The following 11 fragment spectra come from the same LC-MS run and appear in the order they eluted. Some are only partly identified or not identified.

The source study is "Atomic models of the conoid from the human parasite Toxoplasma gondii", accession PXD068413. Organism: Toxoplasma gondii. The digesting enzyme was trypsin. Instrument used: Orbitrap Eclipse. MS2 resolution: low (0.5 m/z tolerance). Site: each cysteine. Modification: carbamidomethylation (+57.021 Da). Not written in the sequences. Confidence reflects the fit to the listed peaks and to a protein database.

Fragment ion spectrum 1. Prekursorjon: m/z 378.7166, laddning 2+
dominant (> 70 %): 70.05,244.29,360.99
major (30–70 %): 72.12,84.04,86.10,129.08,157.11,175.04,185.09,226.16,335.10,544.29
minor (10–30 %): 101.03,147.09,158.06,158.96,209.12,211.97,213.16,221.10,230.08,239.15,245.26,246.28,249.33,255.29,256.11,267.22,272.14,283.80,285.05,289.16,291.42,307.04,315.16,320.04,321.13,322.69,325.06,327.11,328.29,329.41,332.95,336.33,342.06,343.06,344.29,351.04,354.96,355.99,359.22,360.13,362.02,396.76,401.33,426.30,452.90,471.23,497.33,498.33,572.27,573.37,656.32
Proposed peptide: SPTQVPK
Confidence: 95%
Also possible: none
Monoisotopic mass: 755.4178 Da
Precursor error: +1.2 ppm
Cleavages seen: 6 of 6
Source protein: C3H1-type domain-containing protein (TGME49_306400, S8G6X4)
Organism: Toxoplasma gondii
Observed mass: 755.419 Da
Order not fixed by the main ion series: none
Peak annotations:
147.09 → y1
244.29 → y2
343.06 → y3
471.23 → y4
572.27 → y5
335.10 → y6++
185.09 → b2
129.08 → y1-H2O
226.16 → y2-H2O
157.11 → a2
70.05 → Imm-P
72.12 → Imm-V

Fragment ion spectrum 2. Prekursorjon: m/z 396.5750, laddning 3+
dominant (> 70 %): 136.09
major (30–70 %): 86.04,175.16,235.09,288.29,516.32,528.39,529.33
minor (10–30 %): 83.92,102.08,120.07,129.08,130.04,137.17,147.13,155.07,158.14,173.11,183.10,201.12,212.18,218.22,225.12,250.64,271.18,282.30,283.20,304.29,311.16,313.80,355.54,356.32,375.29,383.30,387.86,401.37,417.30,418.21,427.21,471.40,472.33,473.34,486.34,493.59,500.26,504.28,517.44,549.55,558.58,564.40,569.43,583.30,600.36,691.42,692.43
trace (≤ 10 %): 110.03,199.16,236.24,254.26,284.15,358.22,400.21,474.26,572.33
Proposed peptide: unassigned
Observed mass: 1186.703 Da

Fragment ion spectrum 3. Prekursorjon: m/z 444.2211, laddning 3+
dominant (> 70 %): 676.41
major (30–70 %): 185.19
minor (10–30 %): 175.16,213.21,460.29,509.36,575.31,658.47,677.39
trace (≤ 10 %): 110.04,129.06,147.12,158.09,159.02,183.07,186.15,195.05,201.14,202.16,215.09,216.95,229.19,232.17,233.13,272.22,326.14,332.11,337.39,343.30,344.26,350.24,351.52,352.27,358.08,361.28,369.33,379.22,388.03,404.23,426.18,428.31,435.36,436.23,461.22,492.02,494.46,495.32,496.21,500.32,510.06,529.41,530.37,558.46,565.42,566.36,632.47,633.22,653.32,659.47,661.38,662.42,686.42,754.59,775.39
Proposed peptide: LDEHRGNFWR via the M+1 peak
Confidence: 85%
Also possible: none
Monoisotopic mass: 1328.6374 Da
Cleavages seen: 5 of 9
Observed mass: 1329.641 Da (M+1 peak)
Order not fixed by the main ion series: L1-D2, R5-F8
Peak annotations:
175.16 → y1
361.28 → y2
229.19 → b2
358.08 → b3
495.32 → b4
201.14 → a2
110.04 → Imm-H

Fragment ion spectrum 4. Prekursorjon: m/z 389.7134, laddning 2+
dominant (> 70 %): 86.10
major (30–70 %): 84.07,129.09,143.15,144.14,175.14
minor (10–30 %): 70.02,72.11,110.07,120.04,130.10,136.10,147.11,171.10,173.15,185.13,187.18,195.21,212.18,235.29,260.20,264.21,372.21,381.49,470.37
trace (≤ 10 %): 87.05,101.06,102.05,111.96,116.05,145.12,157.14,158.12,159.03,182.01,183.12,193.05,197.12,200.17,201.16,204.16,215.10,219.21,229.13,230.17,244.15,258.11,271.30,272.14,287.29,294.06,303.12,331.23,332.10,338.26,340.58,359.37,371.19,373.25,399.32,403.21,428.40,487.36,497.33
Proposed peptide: unassigned
Observed mass: 777.412 Da

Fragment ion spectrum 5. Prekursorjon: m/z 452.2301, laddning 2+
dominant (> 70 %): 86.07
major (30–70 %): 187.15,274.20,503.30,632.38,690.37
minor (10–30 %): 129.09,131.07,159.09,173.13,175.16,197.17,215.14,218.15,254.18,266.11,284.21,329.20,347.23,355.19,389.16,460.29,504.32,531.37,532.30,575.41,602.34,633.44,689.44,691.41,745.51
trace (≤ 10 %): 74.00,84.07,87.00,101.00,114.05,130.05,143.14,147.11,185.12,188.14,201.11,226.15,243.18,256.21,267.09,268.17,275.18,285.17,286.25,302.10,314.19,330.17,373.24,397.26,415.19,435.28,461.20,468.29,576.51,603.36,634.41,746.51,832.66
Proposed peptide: (ac)-ATSVGGDVR
Confidence: 95%
Also possible: none
Monoisotopic mass: 902.4458 Da
Precursor error: -0.1 ppm
Cleavages seen: 6 of 8
Source protein: Zinc finger protein (TGME49_201220, A0A125YV87)
Organism: Toxoplasma gondii
Observed mass: 902.446 Da
Order not fixed by the main ion series: D7-V8
Peak annotations:
175.16 → y1
389.16 → y3
503.30 → y5
602.34 → y6
689.44 → y7
114.05 → b1
215.14 → b2
302.10 → b3
256.21 → y2-H2O
197.17 → b2-H2O
284.21 → b3-H2O
86.07 → a1
187.15 → a2
373.24 → a4
274.20 → y2 or a3
603.36 → y6 isotope

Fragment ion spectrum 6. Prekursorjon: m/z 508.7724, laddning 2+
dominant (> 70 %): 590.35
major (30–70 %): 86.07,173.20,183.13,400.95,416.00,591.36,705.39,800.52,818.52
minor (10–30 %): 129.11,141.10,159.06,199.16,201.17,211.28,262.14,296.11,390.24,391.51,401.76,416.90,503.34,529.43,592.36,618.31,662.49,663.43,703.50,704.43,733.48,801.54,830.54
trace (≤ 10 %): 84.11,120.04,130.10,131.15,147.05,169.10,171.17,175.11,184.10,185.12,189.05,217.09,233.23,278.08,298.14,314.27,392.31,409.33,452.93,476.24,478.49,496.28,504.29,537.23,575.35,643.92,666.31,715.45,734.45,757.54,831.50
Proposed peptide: ESPLSLQSR
Confidence: 95%
Also possible: none
Monoisotopic mass: 1015.5298 Da
Precursor error: +0.4 ppm
Cleavages seen: 7 of 8
Source protein: Kinesin motor domain-containing protein (TGME49_267370, S8EYX5)
Organism: Toxoplasma gondii
Observed mass: 1015.530 Da
Order not fixed by the main ion series: E1-S2
Peak annotations:
175.11 → y1
262.14 → y2
390.24 → y3
503.34 → y4
590.35 → y5
703.50 → y6
800.52 → y7
400.95 → y7++
217.09 → b2
314.27 → b3
199.16 → b2-H2O
409.33 → b4-H2O
496.28 → b5-H2O
189.05 → a2
86.07 → Imm-L/I
504.29 → y4 isotope
591.36 → y5 isotope
801.54 → y7 isotope

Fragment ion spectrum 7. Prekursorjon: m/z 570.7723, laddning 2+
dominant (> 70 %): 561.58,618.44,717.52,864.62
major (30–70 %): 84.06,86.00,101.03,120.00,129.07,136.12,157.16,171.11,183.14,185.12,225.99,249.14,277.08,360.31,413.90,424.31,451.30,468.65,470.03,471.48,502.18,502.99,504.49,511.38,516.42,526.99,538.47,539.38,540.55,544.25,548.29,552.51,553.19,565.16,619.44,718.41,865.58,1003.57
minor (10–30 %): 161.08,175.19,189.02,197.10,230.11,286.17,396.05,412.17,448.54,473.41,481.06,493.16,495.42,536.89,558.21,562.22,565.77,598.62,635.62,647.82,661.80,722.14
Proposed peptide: no peptide assigned
Observed mass: 1139.530 Da

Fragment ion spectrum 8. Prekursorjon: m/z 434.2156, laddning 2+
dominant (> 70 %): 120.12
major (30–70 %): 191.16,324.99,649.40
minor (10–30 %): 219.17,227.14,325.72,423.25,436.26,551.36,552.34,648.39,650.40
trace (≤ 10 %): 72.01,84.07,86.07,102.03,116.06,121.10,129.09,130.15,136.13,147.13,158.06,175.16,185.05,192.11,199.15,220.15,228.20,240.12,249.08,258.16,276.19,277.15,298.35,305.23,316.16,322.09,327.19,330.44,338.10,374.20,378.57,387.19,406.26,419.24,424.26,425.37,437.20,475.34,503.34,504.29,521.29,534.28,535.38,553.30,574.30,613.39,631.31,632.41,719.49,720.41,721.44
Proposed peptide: FAPEFEK
Confidence: 95%
Also possible: none
Monoisotopic mass: 866.4174 Da
Precursor error: -0.9 ppm
Cleavages seen: 6 of 6
Source protein: protein disulfide-isomerase (TGME49_249270, S8G9U7)
Organism: Toxoplasma gondii
Observed mass: 866.417 Da
Order not fixed by the main ion series: none
Peak annotations:
147.13 → y1
276.19 → y2
423.25 → y3
552.34 → y4
649.40 → y5
324.99 → y5++
720.41 → y6
219.17 → b2
316.16 → b3
129.09 → y1-H2O
258.16 → y2-H2O
406.26 → y3-NH3
534.28 → y4-H2O
631.31 → y5-H2O
574.30 → b5-H2O
191.16 → a2
424.26 → y3 isotope
553.30 → y4 isotope
650.40 → y5 isotope

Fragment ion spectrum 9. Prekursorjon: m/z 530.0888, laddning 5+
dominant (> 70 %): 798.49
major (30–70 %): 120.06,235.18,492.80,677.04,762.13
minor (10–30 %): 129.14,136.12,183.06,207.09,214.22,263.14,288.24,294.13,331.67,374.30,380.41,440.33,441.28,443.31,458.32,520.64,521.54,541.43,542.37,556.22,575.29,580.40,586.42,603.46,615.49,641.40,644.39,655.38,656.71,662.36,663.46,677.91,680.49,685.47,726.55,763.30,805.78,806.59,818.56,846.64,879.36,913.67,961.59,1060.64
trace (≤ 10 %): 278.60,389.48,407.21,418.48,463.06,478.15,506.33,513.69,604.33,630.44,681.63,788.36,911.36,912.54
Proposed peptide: AVHVVSSPLFSAVFSKLEGDKTAEK
Confidence: 98%
Also possible: none
Monoisotopic mass: 2645.4065 Da
Precursor error: +0.4 ppm
Cleavages seen: 8 of 24
Source protein: Myosin H (TGME49_243250, A0A125YQD4)
Organism: Toxoplasma gondii
Observed mass: 2645.408 Da
Order not fixed by the main ion series: A1-V4, P8-F10, S15-K25
Peak annotations:
603.46 → y11++
677.04 → y12++
726.55 → y13++
762.13 → y14++
805.78 → y15++
407.21 → b4
506.33 → b5
680.49 → b7
129.14 → y1-H2O
575.29 → b6-H2O
662.36 → b7-H2O
120.06 → Imm-F

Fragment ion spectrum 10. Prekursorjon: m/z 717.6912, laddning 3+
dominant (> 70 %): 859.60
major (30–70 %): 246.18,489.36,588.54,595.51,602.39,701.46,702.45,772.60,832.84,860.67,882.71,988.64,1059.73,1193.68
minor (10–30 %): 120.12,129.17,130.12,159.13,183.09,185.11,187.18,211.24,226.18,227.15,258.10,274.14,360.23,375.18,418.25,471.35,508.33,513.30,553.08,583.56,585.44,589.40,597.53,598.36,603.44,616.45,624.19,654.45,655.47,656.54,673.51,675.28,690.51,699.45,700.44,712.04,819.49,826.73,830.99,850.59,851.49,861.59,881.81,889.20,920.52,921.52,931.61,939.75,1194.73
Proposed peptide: none found
Observed mass: 2150.052 Da

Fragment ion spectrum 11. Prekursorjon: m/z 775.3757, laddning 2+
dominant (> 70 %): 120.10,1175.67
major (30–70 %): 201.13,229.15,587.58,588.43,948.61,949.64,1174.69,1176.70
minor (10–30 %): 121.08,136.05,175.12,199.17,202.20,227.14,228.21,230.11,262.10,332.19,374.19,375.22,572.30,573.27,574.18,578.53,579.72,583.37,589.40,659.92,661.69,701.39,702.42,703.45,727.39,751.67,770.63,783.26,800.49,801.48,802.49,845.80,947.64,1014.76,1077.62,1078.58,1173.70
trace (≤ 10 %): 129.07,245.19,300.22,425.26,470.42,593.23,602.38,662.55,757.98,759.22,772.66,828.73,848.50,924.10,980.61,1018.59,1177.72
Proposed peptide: DLFPEFVEFYSR via the M+1 peak
Confidence: 90%
Also possible: none
Monoisotopic mass: 1547.7296 Da
Cleavages seen: 9 of 11
Observed mass: 1548.737 Da (M+1 peak)
Order not fixed by the main ion series: D1-L2, P4-E5
Peak annotations:
175.12 → y1
262.10 → y2
425.26 → y3
572.30 → y4
701.39 → y5
800.49 → y6
947.64 → y7
1173.70 → y9
587.58 → y9++
229.15 → b2
602.38 → b5
848.50 → b7
245.19 → y2-NH3
201.13 → a2
120.10 → Imm-F
136.05 → Imm-Y